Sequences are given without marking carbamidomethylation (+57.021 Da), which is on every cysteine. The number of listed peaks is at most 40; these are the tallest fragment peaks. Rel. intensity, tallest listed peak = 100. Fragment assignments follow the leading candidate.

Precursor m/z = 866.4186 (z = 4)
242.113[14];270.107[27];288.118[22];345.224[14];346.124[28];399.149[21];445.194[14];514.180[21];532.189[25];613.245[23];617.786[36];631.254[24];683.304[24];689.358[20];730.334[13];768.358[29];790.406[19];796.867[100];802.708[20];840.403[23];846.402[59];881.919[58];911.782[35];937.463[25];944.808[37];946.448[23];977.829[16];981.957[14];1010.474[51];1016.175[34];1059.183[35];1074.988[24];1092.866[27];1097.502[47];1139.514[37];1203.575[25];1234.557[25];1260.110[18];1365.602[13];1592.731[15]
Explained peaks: 345.22: y3; 689.36: y7; 790.41: y8; 937.46: y9; 1097.50: y10; 1234.56: y11; 617.79: y11^2; 1365.60: y12; 683.30: y12^2; 768.36: y14^2; 1592.73: y15; 796.87: y15^2; 846.40: y16^2; 881.92: y17^2; 946.45: y18^2; 981.96: y19^2; 1010.47: y20^2; 1074.99: y21^2; 1139.51: y22^2; 1203.58: y23^2; 802.71: y23^3; 1260.11: y24^2; 840.40: y24^3; 911.78: y26^3; 944.81: y27^3; 977.83: y28^3; 1016.18: y29^3; 1059.18: y30^3; 1092.87: y31^3; 288.12: b3; 532.19: b5; 631.25: b6; 730.33: b7; 270.11: b3-H2O; 399.15: b4-H2O; 514.18: b5-H2O; 613.25: b6-H2O; 346.12: internal TED; 445.19: internal TEDV
Matches: {"DATEDVVTILKEEGAEAVGGIMHCFTGSAEVAR": "99%"}
Molecular formula: C146H236N40O53S2; Cleavages seen: 24 of 32; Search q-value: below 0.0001; Protein match: Uncharacterized metal-dependent hydrolase YabD (yabD, P37545); Residues: 131-163; Taxon: Bacillus subtilis; Measured neutral mass: 3461.645 Da; Residues the ladder does not order: D1-A2, T8-I9, G20-I21, G27-E30, V31-R33

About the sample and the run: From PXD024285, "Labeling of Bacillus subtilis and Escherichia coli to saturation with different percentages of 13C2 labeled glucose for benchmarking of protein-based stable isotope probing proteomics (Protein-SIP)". Organisms in this study: Escherichia coli and Bacillus subtilis subsp. subtilis 6051-HGW. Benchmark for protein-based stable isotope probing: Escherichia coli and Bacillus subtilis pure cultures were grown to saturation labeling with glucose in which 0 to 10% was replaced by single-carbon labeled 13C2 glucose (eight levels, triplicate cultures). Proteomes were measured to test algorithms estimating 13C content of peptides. Sample conditions: strain: ATCC 6051; material: cells; medium: Bacillus minimal medium with glucose; treatment: glucose-2-13C labeling; dose: 0% 13C2 glucose (natural abundance). Cleaved with trypsin. Peptides were fragmented with HCD and the spectra were recorded on Q Exactive Plus.